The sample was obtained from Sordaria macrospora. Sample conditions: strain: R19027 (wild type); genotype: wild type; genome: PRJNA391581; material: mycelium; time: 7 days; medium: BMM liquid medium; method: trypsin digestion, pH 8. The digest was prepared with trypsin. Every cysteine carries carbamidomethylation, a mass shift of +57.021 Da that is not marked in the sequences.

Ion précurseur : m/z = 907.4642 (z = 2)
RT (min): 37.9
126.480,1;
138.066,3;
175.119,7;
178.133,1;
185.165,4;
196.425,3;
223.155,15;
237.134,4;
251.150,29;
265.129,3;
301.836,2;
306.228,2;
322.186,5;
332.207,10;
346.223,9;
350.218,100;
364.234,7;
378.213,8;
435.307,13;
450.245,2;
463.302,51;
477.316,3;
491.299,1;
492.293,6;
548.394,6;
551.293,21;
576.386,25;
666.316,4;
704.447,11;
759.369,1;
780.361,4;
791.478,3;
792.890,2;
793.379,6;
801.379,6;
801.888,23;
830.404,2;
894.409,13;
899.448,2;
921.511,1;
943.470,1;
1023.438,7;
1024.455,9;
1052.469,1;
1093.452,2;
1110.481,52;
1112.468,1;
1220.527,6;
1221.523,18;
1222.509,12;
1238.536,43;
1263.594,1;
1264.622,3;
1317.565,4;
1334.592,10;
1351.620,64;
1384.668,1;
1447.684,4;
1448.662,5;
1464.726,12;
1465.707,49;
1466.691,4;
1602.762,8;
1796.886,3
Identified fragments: 350.218 [b3], 1351.620 [y11], 1110.481 [y9], 463.302 [b4], 1238.536 [y10], 251.150 [internal-HL], 576.386 [b5], 551.293 [y4], 1221.523 [y10-NH3], 223.155 [internal-HL-CO], 435.307 [a4], 894.409 [y7], 1464.726 [y12], 704.447 [b6], 332.207 [b3-H2O], 1334.592 [y11-NH3], 175.119 [y1], 364.234 [internal-HLL], 1023.438 [y8], 492.293 [internal-HLLQ], 548.394 [a5], 801.379 [y13^2], 1220.527 [y10-H2O], 322.186 [y2], 666.316 [y5], 780.361 [y6], 1447.684 [y12-NH3], 185.165 [a2], 237.134 [internal-VH], 791.478 [b7], 1093.452 [y9-NH3], 450.245 [y3]
Plausible peptides:
#1 LVHLLQSENNDTQFR (prob. 99%)
Modifications: none
Theoretical neutral mass: 1812.9119 Da
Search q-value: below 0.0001
Protein's organism: Sordaria macrospora
Measured neutral mass: 1812.914 Da
Residues the ladder does not order: L1-V2